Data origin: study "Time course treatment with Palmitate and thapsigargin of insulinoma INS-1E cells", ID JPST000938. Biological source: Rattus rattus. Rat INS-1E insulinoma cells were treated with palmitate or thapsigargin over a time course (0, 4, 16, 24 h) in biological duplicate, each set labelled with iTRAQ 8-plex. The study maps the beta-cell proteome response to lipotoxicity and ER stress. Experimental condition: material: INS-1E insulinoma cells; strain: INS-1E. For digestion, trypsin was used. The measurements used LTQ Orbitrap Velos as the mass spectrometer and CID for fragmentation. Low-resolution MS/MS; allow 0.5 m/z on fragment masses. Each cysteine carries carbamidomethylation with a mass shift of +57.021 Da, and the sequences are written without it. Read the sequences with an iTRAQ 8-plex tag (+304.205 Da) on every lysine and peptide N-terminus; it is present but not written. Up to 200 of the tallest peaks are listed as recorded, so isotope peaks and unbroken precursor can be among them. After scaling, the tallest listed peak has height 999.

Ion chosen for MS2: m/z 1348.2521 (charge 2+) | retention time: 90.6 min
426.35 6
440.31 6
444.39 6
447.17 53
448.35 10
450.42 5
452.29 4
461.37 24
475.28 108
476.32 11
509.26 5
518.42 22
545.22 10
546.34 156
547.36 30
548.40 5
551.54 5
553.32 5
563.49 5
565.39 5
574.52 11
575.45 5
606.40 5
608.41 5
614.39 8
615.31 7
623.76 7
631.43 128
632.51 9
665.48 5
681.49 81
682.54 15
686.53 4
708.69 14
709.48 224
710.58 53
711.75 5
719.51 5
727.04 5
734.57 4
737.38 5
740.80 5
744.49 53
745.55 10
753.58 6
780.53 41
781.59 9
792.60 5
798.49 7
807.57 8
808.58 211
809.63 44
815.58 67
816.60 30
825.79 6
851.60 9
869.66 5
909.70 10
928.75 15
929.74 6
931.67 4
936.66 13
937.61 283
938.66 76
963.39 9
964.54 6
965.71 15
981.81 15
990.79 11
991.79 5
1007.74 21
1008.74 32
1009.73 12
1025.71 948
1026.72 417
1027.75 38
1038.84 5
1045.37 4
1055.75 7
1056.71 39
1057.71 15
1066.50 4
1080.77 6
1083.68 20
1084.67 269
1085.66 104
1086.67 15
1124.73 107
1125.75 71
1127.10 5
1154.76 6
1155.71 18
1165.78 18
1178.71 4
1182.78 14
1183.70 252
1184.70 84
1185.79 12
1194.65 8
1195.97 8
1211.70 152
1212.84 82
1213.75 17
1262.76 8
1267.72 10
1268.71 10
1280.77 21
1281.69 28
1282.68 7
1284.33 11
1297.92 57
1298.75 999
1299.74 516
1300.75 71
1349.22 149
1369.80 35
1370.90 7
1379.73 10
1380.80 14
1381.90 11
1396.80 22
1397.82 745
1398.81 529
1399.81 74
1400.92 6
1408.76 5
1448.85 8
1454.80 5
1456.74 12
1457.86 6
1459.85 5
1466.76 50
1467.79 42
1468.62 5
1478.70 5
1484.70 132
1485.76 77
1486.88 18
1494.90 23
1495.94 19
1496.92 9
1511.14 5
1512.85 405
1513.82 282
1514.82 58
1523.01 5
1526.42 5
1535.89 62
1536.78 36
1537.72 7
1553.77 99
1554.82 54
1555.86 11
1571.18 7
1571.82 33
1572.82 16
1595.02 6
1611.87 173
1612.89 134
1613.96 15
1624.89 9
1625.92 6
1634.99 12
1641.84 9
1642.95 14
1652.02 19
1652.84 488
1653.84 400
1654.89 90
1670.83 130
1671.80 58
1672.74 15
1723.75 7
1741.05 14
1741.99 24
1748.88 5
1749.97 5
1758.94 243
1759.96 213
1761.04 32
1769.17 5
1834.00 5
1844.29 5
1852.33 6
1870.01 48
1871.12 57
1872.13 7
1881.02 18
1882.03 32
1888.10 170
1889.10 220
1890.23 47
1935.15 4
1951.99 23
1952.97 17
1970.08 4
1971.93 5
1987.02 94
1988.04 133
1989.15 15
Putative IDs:
1. GIAYVEFVDVSSVPLAIGLTGQR: secure, 99%
Modifications: only the fixed ones
Calculated monoisotopic mass: 2694.4899 Da
Intensity explained: 77%
Backbone bonds with an ion: 14 of 22
Source protein: RNA-binding protein 39 (Rbm39, Q5BJP4)
Location: 195-217
Neutral mass: 2694.490 Da
Ions assigned: 461.37: y4, 475.28: b2, 476.32: b2 M+1, 518.42: a3, 546.34: b3, 547.36: b3 M+1, 631.43: y6, 632.51: y6 M+1, 681.49: a4, 709.48: b4, 710.58: b4 M+1, 744.49: y7, 745.55: y7 M+1, 780.53: a5, 808.58: b5, 809.63: b5 M+1, 815.58: y8, 816.60: y8 M+1, 937.61: b6, 938.66: b6 M+1, 1007.74: y10-H2O, 1008.74: y10-NH3, 1009.73: y10-NH3 M+1, 1025.71: y10, 1026.72: y10 M+1, 1056.71: a7, 1084.67: b7, 1085.66: b7 M+1, 1124.73: y11, 1125.75: y11 M+1, 1183.70: b8, 1184.70: b8 M+1, 1211.70: y12, 1212.84: y12 M+1, 1298.75: y13 or b9, 1369.80: a10, 1397.82: y14 or b10, 1466.76: b11-H2O, 1467.79: b11-H2O M+1, 1484.70: b11, 1485.76: b11 M+1, 1494.90: y15-H2O, 1495.94: y15-H2O M+1, 1512.85: y15, 1513.82: y15 M+1, 1553.77: b12-H2O, 1554.82: b12-H2O M+1, 1571.82: b12, 1572.82: b12 M+1, 1611.87: y16, 1612.89: y16 M+1, 1652.84: b13-H2O, 1653.84: b13-H2O M+1, 1670.83: b13, 1671.80: b13 M+1, 1741.99: y17-NH3, 1758.94: y17, 1759.96: y17 M+1, 1870.01: y18-H2O, 1888.10: y18, 1889.10: y18 M+1, 1951.99: b16, 1952.97: b16 M+1, 1987.02: y19, 1988.04: y19 M+1